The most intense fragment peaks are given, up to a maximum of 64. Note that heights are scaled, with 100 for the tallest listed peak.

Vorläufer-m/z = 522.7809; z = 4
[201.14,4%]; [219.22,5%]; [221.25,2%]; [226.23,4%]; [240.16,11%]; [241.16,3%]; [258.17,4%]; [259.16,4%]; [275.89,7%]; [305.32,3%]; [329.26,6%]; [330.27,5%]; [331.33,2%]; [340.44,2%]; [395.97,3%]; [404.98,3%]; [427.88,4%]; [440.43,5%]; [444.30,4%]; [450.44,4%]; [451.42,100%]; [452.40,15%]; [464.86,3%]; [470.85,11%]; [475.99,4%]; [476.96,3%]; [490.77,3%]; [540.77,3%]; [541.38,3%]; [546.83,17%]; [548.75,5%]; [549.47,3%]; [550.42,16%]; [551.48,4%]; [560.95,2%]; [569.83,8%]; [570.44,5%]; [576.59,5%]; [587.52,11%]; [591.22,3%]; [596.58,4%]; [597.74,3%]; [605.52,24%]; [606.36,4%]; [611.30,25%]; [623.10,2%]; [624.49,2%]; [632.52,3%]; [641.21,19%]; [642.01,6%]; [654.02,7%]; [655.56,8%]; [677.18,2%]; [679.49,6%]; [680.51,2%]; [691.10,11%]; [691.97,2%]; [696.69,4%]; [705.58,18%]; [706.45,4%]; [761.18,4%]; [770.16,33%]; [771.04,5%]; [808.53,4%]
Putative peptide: (+42.01)-SQADFDK(+304.21)AAEEVK(+304.21) (very high, 99%)
Modifications: acetylation on the N-terminus, an iTRAQ 8-plex tag on K7 and an iTRAQ 8-plex tag on K13 | Formula: C77[13C]14H146N22[15N]2O31 | Error: -2.5 ppm | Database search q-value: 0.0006 | Neutral mass: 2087.094 Da | Residues the ladder does not order: S1-Q2, D6-K7
Fragment assignments: y1 451.42 | y2 550.42 | y3 679.49 | y4 808.53 | y10 3+ 587.52 | y11 3+ 611.30 | b2 258.17 | b3 329.26 | b4 444.30 | b5 591.22 | b7 2+ 569.83 | b8 2+ 605.52 | b9 2+ 641.21 | b10 2+ 705.58 | b11 2+ 770.16 | b2-H2O 240.16 | y1 isotope 452.40 | y2 isotope 551.48 | y3 isotope 680.51

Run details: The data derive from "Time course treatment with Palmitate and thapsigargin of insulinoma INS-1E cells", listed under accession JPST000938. The material is from Rattus rattus. Peptides were generated by digestion with trypsin. For these measurements the instrument was LTQ Orbitrap Velos and fragmentation was done by CID. The fragment scans are low resolution (about ±0.5 m/z).